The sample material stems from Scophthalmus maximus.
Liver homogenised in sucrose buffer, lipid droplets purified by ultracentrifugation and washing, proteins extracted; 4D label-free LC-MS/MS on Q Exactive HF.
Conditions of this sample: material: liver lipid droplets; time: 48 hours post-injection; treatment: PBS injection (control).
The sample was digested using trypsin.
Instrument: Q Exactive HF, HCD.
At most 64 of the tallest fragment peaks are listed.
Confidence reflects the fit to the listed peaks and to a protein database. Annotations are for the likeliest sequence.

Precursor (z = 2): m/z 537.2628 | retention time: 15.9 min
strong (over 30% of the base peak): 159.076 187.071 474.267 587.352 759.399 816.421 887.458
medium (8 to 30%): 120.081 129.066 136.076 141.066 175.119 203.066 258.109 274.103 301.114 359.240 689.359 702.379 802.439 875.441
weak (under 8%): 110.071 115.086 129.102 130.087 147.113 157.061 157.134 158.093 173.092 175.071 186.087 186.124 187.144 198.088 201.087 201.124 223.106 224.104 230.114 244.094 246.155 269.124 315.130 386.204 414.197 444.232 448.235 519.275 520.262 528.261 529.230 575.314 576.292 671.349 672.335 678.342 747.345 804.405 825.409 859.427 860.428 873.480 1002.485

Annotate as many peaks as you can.
175.119 y(1)
246.155 y(2)
359.240 y(3)
474.267 y(4)
587.352 y(5)
702.379 y(6)
759.399 y(7)
816.421 y(8)
887.458 y(9)
444.232 y(9) 2+
1002.485 y(10)
187.071 b(2)
258.109 b(3)
315.130 b(4)
158.093 y(1)-NH3
159.076 a(2)
230.114 a(3)
528.261 precursor-H2O 2+
129.066 int. AG
186.087 int. AGG
244.094 int. DAG
301.114 int. DAGG

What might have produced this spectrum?
ADAGGDIDLAR, 0.99